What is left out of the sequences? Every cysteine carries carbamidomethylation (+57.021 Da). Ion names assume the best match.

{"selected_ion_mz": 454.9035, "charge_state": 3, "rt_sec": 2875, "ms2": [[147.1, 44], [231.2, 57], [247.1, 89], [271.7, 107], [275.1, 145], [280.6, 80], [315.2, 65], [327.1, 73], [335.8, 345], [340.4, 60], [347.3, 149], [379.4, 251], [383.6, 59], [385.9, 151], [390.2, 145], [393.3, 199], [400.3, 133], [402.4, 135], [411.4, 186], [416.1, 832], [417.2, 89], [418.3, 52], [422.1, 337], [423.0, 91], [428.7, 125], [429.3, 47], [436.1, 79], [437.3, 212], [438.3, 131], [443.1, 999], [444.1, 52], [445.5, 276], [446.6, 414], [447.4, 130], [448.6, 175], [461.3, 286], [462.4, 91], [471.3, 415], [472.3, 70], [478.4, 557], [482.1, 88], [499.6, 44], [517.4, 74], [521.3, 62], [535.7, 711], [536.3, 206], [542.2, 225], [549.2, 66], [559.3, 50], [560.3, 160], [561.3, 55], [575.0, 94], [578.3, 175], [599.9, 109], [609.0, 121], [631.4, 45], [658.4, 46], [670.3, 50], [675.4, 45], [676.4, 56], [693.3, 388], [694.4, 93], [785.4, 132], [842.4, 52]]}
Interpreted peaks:
147.1: y1+ +K
275.1: y2+ +Q
422.1: y3+ +F
521.3: y4+ +V
578.3: y5+ +G
693.3: y6+ +D
347.3: y6++
411.4: y7++ +Q
446.6: y8++ +A
482.1: y9++ +A
542.2: b6+
271.7: b6++
670.3: b7+ +Q
335.8: b7++
785.4: b8+ +D
393.3: b8++
842.4: b9+ +G
609.0: b12++ +VFQ
560.3: y5-H2O+
535.7: b11-H2O++
599.9: b12-H2O++
471.3: b10++ or b5+
423.0: y3+ M+1
694.4: y6+ M+1
Sequence: LSQAAAQDGVFQK
How sure: 99%
PTMs: none; Calculated mass: 1361.6939 Da; Intensity explained: 43%; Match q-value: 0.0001; Neutral mass: 1361.689 Da; Order not shown by the fragments: L1-A4

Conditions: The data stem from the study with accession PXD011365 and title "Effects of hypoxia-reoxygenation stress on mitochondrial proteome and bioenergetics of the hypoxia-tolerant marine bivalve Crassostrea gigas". Sample source (organism): Magallana gigas. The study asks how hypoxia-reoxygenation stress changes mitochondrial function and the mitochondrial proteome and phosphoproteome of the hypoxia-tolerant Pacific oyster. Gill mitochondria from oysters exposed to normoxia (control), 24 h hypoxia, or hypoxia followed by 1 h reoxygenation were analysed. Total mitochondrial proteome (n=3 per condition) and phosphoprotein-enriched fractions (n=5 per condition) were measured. Recorded for this sample: material: gill mitochondria; extract: phosphoprotein-enriched mitochondrial proteins. The proteins had been digested by trypsin. Fragmentation used: CID. The fragment scans are low resolution (about ±0.5 m/z).